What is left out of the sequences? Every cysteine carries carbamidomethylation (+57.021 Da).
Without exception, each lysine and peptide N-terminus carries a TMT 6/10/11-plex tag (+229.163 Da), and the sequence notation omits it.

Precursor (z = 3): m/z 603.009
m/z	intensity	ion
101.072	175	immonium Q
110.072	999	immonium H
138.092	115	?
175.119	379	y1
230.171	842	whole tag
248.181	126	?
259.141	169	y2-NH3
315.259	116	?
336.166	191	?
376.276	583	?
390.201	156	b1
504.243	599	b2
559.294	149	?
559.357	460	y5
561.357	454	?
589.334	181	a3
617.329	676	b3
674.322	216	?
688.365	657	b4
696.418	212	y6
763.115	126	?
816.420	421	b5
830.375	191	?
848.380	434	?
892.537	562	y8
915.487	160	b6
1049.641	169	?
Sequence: CNLAQVPVHAVITR (prob. 99%)
Calculated monoisotopic mass: 1806.0137 Da | Explained intensity: 70% | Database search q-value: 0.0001 | Protein match: Serotransferrin (tfa, B8JL43) | Measured neutral mass: 1806.005 Da

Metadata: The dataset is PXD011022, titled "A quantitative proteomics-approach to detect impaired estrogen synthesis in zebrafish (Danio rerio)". The material is from Danio rerio. The sample: material: liver; time: 21 days exposure. The protease used was trypsin. Which instrument? Q Exactive.